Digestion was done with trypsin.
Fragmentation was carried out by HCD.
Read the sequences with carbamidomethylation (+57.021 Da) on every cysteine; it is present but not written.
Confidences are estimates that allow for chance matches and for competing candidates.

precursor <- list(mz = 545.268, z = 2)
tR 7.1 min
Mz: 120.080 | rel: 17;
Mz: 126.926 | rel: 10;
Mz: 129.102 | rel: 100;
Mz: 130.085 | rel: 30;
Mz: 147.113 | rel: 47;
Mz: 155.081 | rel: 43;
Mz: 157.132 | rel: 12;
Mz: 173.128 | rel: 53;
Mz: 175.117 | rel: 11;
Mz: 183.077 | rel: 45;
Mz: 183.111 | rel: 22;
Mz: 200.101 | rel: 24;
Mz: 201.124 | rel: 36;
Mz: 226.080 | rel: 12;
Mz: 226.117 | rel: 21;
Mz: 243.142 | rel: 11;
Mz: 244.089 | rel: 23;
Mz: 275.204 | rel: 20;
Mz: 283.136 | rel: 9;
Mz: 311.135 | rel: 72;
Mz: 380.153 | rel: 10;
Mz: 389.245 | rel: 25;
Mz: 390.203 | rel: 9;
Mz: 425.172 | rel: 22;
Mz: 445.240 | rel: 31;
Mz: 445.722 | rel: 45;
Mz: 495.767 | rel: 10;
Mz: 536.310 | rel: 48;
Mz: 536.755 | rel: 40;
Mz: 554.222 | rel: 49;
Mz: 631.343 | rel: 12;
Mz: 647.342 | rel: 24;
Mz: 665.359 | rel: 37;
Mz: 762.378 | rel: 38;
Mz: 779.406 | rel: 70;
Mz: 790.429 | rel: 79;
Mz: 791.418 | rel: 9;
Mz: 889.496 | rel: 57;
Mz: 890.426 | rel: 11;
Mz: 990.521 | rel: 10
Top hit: (pyro)-QAQNEFNKK (0.99)
PTMs: cyclisation to pyroglutamate on the N-terminus | Formula: C47H72N14O16 | Monoisotopic mass: 1088.5251 Da | Intensity explained: 66% | Backbone bonds with an ion: 7 of 8 | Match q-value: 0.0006 | Measured neutral mass: 1088.521 Da | Order taken from the database: Q1-A2
Identified fragments:
- imm(F), 120.08
- y1-H2O+, 129.10
- y1-NH3+, 130.09
- y1+, 147.11
- a2+, 155.08
- b2+, 183.08
- internal-AQ, 200.10
- y2+, 275.20
- a3+, 283.14
- b3+, 311.14
- y3+, 389.25
- y6++, 390.20
- b4+, 425.17
- y7-NH3++, 445.72
- y4+, 536.31
- precursor-NH3++, 536.76
- b5+, 554.22
- y5-H2O+, 647.34
- y5+, 665.36
- y6-NH3+, 762.38
- y6+, 779.41
- y7-NH3+, 890.43